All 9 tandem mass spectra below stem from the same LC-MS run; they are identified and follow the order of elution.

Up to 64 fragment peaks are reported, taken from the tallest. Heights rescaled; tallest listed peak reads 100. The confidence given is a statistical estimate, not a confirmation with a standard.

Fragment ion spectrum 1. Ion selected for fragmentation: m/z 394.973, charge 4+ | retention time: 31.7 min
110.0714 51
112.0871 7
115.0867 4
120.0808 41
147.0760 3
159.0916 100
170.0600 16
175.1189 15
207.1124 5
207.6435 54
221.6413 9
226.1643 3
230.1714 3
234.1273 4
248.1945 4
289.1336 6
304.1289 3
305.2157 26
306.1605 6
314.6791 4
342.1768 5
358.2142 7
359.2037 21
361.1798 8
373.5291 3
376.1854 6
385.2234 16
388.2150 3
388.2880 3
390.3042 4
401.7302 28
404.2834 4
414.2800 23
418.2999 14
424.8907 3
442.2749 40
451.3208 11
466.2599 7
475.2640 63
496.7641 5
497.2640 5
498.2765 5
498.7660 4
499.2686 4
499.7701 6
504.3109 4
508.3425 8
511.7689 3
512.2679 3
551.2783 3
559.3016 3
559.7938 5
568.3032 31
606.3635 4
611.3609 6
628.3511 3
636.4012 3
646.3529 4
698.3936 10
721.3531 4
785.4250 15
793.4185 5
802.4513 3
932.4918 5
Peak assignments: 175.1189 [y1 +R], 359.2037 [y3 +PS], 358.2142 [y6^2 +SLR], 802.4513 [y7 +S], 401.7302 [y7^2], 475.2640 [y8^2 +F], 568.3032 [y9^2 +W], 442.2749 [b1 +(+304.21)-H], 221.6413 [b1^2], 628.3511 [b2 +W], 314.6791 [b2^2], 388.2150 [b3^2 +F], 342.1768 [y3-17], 498.2765 [y4-17], 611.3609 [y5-17], 698.3936 [y6-17], 785.4250 [y7-17], 932.4918 [y8-17], 466.2599 [y8-18^2], 559.3016 [y9-18^2], 559.7938 [y9-17^2], 414.2800 [a1], 110.0714 [imm H], 112.0871 [imm R-17], 120.0808 [imm F], 159.0916 [imm W], 305.2157 [cleaved tag]
Leading candidate: (+304.21)-HWFSSLRPSR 99%
Theoretical neutral mass: 1575.8595 Da

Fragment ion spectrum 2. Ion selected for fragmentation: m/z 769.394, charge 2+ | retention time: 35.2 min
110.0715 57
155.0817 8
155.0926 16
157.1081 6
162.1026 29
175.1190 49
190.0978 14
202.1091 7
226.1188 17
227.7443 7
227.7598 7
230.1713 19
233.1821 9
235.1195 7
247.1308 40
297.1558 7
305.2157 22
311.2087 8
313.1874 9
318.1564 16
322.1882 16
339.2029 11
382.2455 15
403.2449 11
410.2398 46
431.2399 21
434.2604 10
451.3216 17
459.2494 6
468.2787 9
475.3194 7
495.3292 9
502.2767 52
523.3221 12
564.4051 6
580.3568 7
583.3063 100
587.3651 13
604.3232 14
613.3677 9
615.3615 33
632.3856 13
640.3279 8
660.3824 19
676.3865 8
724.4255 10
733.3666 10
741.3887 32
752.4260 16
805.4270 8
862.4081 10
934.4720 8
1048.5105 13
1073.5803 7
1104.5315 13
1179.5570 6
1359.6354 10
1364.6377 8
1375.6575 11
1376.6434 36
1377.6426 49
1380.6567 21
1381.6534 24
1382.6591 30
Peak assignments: 175.1190 [y1 +R], 604.3232 [y5], 733.3666 [y6 +E], 862.4081 [y7 +E], 1104.5315 [y9 +LE], 434.2604 [b1 +(+304.21)-E], 676.3865 [b3 +LE], 805.4270 [b4 +E], 934.4720 [b5 +E], 1048.5105 [b6 +N], 1179.5570 [b7 +M], 157.1081 [y1-18], 305.2157 [cleaved tag]
Leading candidate: (+304.21)-ELEEENMALR 90%
Theoretical neutral mass: 1536.7778 Da

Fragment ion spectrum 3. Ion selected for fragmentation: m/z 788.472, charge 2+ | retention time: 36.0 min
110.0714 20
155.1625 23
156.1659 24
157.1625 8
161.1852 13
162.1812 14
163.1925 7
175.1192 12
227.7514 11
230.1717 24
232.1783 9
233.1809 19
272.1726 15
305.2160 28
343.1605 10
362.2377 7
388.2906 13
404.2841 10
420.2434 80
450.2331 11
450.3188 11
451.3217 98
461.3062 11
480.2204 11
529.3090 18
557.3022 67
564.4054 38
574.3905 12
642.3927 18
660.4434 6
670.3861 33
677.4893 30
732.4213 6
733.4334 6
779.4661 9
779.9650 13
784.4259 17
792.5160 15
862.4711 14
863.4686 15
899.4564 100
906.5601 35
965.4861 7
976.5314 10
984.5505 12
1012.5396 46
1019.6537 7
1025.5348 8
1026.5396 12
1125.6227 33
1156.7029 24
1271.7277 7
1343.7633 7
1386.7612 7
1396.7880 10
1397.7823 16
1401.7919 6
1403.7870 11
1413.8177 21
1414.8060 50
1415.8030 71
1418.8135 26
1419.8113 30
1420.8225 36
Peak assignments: 451.3217 [y1 +K(+304.21)], 564.4054 [y2 +I], 677.4893 [y3 +I], 792.5160 [y4 +D], 906.5601 [y5 +N], 1019.6537 [y6 +I], 1156.7029 [y7 +H], 420.2434 [b1 +(+304.21)-D], 557.3022 [b2 +H], 670.3861 [b3 +I], 784.4259 [b4 +N], 899.4564 [b5 +D], 450.2331 [b5^2], 1012.5396 [b6 +I], 1125.6227 [b7 +I], 529.3090 [a2], 642.3927 [a3], 984.5505 [a6], 779.4661 [parent-18^2], 779.9650 [parent-17^2], 343.1605 [internal IND], 480.2204 [internal HIND], 110.0714 [imm H], 305.2160 [cleaved tag]
Leading candidate: (+304.21)-DHINDIIK(+304.21) 99%
Theoretical neutral mass: 1574.9277 Da

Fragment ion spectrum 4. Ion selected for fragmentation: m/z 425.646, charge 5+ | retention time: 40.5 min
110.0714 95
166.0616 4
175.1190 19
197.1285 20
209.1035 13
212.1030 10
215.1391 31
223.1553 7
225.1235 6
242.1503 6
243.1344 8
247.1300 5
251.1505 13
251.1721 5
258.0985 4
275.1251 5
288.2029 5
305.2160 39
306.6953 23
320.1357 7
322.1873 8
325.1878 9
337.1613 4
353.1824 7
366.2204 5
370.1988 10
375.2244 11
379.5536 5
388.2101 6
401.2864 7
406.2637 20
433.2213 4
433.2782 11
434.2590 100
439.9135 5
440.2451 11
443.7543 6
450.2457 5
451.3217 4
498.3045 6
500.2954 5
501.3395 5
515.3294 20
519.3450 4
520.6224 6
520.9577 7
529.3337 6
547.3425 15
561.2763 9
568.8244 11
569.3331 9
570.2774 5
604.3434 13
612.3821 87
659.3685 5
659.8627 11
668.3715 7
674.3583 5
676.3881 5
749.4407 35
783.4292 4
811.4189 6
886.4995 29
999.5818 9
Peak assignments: 175.1190 [y1 +R], 288.2029 [y2 +L], 401.2864 [y3 +I], 515.3294 [y4 +N], 612.3821 [y5 +P], 306.6953 [y5^2], 749.4407 [y6 +H], 375.2244 [y6^2], 886.4995 [y7 +H], 443.7543 [y7^2], 999.5818 [y8 +L], 500.2954 [y8^2], 568.8244 [y9^2 +H], 379.5536 [y9^3], 604.3434 [y10^2 +A], 668.3715 [y11^2 +Q], 434.2590 [b1 +(+304.21)-E], 547.3425 [b2 +I], 676.3881 [b3 +E], 498.3045 [y4-17], 659.8627 [y11-17^2], 529.3337 [b2-18], 406.2637 [a1], 519.3450 [a2], 209.1035 [internal AH], 212.1030 [internal PN], 215.1391 [internal IE-28], 223.1553 [internal HL-28], 225.1235 [internal IE-18], 242.1503 [internal IQ], 243.1344 [internal IE], 247.1300 [internal HH-28], 251.1505 [internal HL], 275.1251 [internal HH], 322.1873 [internal AHL], 325.1878 [internal PNI], 337.1613 [internal QAH], 388.2101 [internal HLH], 450.2457 [internal IQAH], 110.0714 [imm H], 305.2160 [cleaved tag]
Leading candidate: (+304.21)-EIEIQAHLHHPNILR 99%
Theoretical neutral mass: 2123.1924 Da

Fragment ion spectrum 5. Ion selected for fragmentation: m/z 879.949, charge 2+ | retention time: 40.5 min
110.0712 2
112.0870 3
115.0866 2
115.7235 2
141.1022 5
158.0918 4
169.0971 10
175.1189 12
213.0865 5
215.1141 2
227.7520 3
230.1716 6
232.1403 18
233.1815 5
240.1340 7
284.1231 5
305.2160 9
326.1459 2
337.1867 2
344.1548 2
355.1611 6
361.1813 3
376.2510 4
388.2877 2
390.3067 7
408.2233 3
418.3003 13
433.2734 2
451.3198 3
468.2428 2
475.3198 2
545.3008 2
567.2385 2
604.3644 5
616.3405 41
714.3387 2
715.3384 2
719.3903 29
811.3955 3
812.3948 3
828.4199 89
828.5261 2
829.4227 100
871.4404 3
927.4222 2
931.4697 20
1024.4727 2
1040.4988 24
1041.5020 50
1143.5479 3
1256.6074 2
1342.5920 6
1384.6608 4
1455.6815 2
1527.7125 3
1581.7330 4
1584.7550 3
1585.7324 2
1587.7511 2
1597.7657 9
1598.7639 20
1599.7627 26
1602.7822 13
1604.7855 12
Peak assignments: 175.1189 [y1 +R], 232.1403 [y2 +G], 361.1813 [y3 +E], 545.3008 [y5 +AI], 616.3405 [y6 +A], 828.4199 [y8 +PD], 1040.4988 [y10 +PD], 418.3003 [b1 +(+304.21)-L], 475.3198 [b2 +G], 604.3644 [b3 +E], 719.3903 [b4 +D], 931.4697 [b6 +PD], 1143.5479 [b8 +PD], 158.0918 [y1-17], 215.1141 [y2-17], 344.1548 [y3-17], 714.3387 [y7-17], 811.3955 [y8-17], 390.3067 [a1], 213.0865 [internal DP], 284.1231 [internal PDA], 355.1611 [internal PDAA], 468.2428 [internal PDAAI], 567.2385 [internal PDPDAA], 112.0870 [imm R-17], 305.2160 [cleaved tag]
Leading candidate: (+304.21)-LGEDPDPDAAIEGR 99%
Theoretical neutral mass: 1757.8756 Da

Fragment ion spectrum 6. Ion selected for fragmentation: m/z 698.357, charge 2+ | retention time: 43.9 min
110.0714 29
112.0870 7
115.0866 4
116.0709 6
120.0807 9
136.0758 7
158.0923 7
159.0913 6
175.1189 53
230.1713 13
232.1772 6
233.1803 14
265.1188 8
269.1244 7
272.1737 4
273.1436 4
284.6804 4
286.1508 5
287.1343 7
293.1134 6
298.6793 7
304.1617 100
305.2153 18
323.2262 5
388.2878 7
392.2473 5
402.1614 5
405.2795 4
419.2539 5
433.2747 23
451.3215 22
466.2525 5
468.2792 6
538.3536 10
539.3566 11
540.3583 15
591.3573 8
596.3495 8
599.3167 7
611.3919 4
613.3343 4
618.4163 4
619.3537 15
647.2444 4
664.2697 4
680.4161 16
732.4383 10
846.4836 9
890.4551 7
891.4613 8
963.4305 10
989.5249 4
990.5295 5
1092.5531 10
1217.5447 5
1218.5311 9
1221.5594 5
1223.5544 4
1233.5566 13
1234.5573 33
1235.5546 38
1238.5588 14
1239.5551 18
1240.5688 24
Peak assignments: 175.1189 [y1 +R], 304.1617 [y2 +E], 664.2697 [y5 +NMD], 963.4305 [y7 +WL], 433.2747 [b1 +(+304.21)-Q], 619.3537 [b2 +W], 732.4383 [b3 +L], 846.4836 [b4 +N], 1092.5531 [b6 +MD], 158.0923 [y1-17], 286.1508 [y2-18], 287.1343 [y2-17], 402.1614 [y3-17], 647.2444 [y5-17], 405.2795 [a1], 591.3573 [a2], 112.0870 [imm R-17], 159.0913 [imm W], 305.2153 [cleaved tag]
Leading candidate: (+304.21)-QWLNMDER 99%
Theoretical neutral mass: 1394.6937 Da

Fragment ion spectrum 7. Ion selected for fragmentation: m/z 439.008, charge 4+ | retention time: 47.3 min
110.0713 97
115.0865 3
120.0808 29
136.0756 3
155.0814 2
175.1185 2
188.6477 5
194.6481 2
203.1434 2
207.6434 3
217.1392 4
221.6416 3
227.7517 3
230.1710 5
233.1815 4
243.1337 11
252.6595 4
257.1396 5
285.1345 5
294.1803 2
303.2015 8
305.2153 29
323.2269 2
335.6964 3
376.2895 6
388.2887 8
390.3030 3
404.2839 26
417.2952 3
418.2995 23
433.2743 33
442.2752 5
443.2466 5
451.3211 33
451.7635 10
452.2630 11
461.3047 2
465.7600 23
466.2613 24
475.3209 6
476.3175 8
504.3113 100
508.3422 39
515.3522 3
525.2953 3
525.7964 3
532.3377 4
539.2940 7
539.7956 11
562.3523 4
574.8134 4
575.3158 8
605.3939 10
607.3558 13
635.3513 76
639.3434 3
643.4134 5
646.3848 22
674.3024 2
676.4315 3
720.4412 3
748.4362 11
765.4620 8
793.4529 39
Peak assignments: 451.3211 [y1 +K(+304.21)], 508.3422 [y2 +G], 605.3939 [y3 +P], 303.2015 [y3^2], 676.4315 [y4 +A], 404.2839 [b1 +(+304.21)-V], 475.3209 [b2 +A], 532.3377 [b3 +G], 646.3848 [b4 +N], 793.4529 [b5 +F], 465.7600 [b6^2 +H], 539.2940 [b7^2 +F], 574.8134 [b8^2 +A], 376.2895 [a1], 765.4620 [a5], 155.0814 [internal PG], 257.1396 [internal FH-28], 285.1345 [internal FH], 110.0713 [imm H], 120.0808 [imm F], 305.2153 [cleaved tag], 466.2613 [b6^2+i]
Leading candidate: (+304.21)-VAGNFHFAPGK(+304.21) 99%
Theoretical neutral mass: 1751.9968 Da

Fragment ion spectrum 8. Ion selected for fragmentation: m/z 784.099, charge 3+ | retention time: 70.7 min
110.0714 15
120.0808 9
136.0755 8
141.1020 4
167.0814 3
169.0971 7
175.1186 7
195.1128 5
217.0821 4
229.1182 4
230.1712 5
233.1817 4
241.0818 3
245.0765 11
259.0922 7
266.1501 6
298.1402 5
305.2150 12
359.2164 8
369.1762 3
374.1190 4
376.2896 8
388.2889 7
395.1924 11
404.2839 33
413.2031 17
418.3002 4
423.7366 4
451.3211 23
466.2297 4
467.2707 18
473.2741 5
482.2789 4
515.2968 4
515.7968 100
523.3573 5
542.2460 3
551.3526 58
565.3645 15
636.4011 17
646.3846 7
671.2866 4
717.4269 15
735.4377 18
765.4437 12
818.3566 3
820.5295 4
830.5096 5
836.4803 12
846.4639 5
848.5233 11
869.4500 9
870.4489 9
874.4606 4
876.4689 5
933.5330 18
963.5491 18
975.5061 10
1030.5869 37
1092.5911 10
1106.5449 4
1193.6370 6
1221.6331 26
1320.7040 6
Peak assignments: 451.3211 [y1 +K(+304.21)], 565.3645 [y2 +N], 636.4011 [y3 +A], 765.4437 [y4 +E], 836.4803 [y5 +A], 933.5330 [y6 +P], 467.2707 [y6^2], 1030.5869 [y7 +P], 515.7968 [y7^2], 404.2839 [b1 +(+304.21)-V], 551.3526 [b2 +F], 735.4377 [b4 +PS], 848.5233 [b5 +L], 963.5491 [b6 +D], 1092.5911 [b7 +E], 1221.6331 [b8 +E], 1320.7040 [b9 +V], 717.4269 [b4-18], 830.5096 [b5-18], 376.2896 [a1], 523.3573 [a2], 820.5295 [a5], 1193.6370 [a8], 141.1020 [internal PA-28], 169.0971 [internal PA], 195.1128 [internal PP], 217.0821 [internal DE-28], 229.1182 [internal LD], 241.0818 [internal EE-18], 245.0765 [internal DE], 259.0922 [internal EE], 266.1501 [internal PPA], 298.1402 [internal PAE], 369.1762 [internal PAEA], 374.1190 [internal DEE], 395.1924 [internal PPAE], 413.2031 [internal PSLD], 466.2297 [internal PPAEA], 542.2460 [internal PSLDE], 671.2866 [internal PSLDEE], 120.0808 [imm F], 305.2150 [cleaved tag]
Leading candidate: (+304.21)-VFPSLDEEVPPAEANK(+304.21) 99%
Theoretical neutral mass: 2349.2713 Da

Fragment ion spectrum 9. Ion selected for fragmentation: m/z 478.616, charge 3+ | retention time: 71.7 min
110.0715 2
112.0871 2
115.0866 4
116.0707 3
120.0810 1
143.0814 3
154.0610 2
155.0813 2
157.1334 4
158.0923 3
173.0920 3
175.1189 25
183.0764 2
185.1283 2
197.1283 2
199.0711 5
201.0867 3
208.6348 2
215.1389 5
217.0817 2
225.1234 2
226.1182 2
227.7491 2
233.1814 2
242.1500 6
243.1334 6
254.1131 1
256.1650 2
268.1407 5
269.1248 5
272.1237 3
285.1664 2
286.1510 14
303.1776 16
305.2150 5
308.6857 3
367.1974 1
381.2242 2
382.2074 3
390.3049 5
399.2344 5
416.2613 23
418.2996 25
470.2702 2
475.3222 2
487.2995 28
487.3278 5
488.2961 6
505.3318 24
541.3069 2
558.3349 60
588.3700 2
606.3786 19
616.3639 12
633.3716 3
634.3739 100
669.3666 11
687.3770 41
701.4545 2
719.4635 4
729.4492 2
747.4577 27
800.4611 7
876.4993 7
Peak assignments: 175.1189 [y1 +R], 303.1776 [y2 +Q], 416.2613 [y3 +L], 208.6348 [y3^2], 487.2995 [y4 +A], 558.3349 [y5 +A], 687.3770 [y6 +E], 800.4611 [y7 +L], 418.2996 [b1 +(+304.21)-L], 505.3318 [b2 +S], 634.3739 [b3 +E], 747.4577 [b4 +L], 876.4993 [b5 +E], 158.0923 [y1-17], 285.1664 [y2-18], 286.1510 [y2-17], 399.2344 [y3-17], 470.2702 [y4-17], 541.3069 [y5-17], 669.3666 [y6-18], 616.3639 [b3-18], 729.4492 [b4-18], 390.3049 [a1], 606.3786 [a3], 719.4635 [a4], 115.0866 [internal AA-28], 143.0814 [internal AA], 157.1334 [internal AL-28], 173.0920 [internal EA-28], 183.0764 [internal EA-18], 185.1283 [internal AL], 199.0711 [internal SE-18], 201.0867 [internal EA], 215.1389 [internal EL-28], 217.0817 [internal SE], 225.1234 [internal EL-18], 242.1500 [internal LQ], 243.1334 [internal EL], 254.1131 [internal EAA-18], 256.1650 [internal AAL], 272.1237 [internal EAA], 112.0871 [imm R-17], 305.2150 [cleaved tag]
Leading candidate: (+304.21)-LSELEAALQR 99%
Theoretical neutral mass: 1432.8210 Da

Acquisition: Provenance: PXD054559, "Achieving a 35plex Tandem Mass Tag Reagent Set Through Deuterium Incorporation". Origin (species): Homo sapiens. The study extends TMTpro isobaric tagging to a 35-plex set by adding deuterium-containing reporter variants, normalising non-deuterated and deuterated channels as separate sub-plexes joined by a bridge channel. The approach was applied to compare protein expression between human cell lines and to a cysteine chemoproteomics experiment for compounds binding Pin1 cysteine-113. Protein digestion was performed with trypsin. Fragmented using HCD.